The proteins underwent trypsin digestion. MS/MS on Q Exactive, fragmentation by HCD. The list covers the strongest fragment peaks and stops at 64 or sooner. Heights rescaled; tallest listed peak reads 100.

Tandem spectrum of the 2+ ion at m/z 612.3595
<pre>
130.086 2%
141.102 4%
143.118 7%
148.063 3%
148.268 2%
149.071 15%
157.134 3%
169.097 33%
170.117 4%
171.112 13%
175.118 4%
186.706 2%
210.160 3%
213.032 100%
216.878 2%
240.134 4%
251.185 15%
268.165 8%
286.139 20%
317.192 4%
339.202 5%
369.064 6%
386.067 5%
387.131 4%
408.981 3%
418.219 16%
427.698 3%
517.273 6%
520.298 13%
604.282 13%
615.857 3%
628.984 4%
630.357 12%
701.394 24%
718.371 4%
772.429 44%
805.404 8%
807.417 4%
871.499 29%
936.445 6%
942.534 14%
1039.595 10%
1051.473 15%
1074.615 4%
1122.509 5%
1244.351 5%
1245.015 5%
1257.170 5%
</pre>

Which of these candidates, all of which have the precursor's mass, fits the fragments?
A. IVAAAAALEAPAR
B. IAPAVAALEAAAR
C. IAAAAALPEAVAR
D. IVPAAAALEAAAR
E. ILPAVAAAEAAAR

Candidate B. b and y ions with a match: 1 for A, 10 for B, 3 for C, 6 for D and 3 for E.

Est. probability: 0.99
Matched peaks: 772.429 is y8; 871.499 is y9; 701.394 is y7; 942.534 is y10; 520.298 is y11²⁺; 630.357 is y6; 1039.595 is y11; 268.165 is PAV internal; 517.273 is y5; 339.202 is APAV internal; 175.118 is y1; 317.192 is y3; 240.134 is APA internal; 157.134 is a2